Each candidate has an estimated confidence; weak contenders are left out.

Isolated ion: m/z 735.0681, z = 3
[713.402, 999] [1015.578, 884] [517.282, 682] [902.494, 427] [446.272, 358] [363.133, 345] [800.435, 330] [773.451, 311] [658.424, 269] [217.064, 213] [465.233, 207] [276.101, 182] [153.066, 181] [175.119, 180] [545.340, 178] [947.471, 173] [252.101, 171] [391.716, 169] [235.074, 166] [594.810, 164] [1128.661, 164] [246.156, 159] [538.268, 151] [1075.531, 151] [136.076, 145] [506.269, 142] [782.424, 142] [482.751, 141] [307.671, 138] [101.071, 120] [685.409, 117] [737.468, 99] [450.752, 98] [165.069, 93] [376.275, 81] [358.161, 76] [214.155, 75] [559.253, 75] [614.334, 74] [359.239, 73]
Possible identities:
* [TMT6plex]-ESAPVSM[Oxidation]QILEDLVSIAR	firm, 99%
Modified residues: a TMT 6/10/11-plex tag on the N-terminus and oxidation on M7
Elemental formula: C92[13C]4H164N23[15N]O32S
Share of listed intensity explained: 77%
Protein: Nitroreductase (DQK91_11950, A0A6P1ZFG6)
Position in protein: 22-39
Organism: Oceanidesulfovibrio marinus
Neutral mass: 2202.182 Da
Order taken from the database: E1-A3
Peak assignments: b5 at 713.402; y9 at 1015.578; b3 at 517.282; y8 at 902.494; y4 at 446.272; int(SM[Oxidation]Q) at 363.133; b6 at 800.435; y7 at 773.451; y6 at 658.424; int(SM[Oxidation]-H2O) at 217.064; int(M[Oxidation]Q) at 276.101; y1 at 175.119; y5 at 545.340; b7 at 947.471; int(SM[Oxidation]) at 235.074; y10 at 1128.661; y2 at 246.156; b8 at 1075.531; b6-H2O at 782.424; imm. Q at 101.071; a5 at 685.409; int(LED) at 358.161; int(PVSM[Oxidation]Q) at 559.253; b4 at 614.334; y3 at 359.239

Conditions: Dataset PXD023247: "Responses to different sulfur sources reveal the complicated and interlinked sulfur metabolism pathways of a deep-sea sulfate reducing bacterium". The sample originates from Oceanidesulfovibrio marinus. Conditions of this sample: run type: fraction series; strain: CS1; material: cells. Protein cleavage by trypsin. MS2 spectra: HCD, acquired on Q Exactive Plus.